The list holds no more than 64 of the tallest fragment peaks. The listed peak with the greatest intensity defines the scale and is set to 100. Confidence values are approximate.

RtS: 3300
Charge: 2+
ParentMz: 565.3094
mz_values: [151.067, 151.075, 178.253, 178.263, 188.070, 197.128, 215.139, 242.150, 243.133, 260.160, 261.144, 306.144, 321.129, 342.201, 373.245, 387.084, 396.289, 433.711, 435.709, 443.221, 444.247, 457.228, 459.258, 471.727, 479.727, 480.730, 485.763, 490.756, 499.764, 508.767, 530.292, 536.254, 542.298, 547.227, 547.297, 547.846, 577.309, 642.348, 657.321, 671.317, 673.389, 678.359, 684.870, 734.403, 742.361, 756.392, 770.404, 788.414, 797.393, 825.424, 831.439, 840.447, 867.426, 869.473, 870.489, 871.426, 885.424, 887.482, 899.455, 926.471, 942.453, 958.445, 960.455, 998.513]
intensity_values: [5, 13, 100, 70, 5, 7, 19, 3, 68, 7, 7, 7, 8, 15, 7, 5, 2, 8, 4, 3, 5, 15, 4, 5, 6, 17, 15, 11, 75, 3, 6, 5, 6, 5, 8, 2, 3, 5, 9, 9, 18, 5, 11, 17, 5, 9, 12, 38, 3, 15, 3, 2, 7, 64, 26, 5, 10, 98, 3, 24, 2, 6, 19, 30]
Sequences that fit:
- IEVDGKQVEL, probability 0.99
Mods: none; Molecular formula: C49H84N12O18; Bonds covered: 8 of 9; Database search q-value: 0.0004; Observed mass: 1128.604 Da; Stretches of unproven order: G5-K6
Interpreted peaks: 261.144 = y2, 673.389 = y6, 788.414 = y7, 887.482 = y8, 444.247 = y8(2+), 508.767 = y9(2+), 243.133 = b2, 342.201 = b3, 457.228 = b4, 642.348 = b6, 770.404 = b7, 869.473 = b8, 998.513 = b9, 499.764 = b9(2+), 490.756 = b9-H2O(2+), 215.139 = a2
Looks chimeric with: AVYSRTFTW, charge 2, m/z 565.79; its peaks: 306.144 = y2, 577.309 = b5, 678.359 = b6, 797.393 = y6, 825.424 = b7, 926.471 = b8, 960.455 = y7

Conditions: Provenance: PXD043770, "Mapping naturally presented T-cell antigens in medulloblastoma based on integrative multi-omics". The biological material was derived from Homo sapiens. Recorded for this sample: material: brain tumor tissue; clinical group: medulloblastoma; extract: HLA class I immunoprecipitation (W6/32). The spectra come from peptides that were not subjected to protease digestion. Instrument: Orbitrap Fusion Lumos, CID.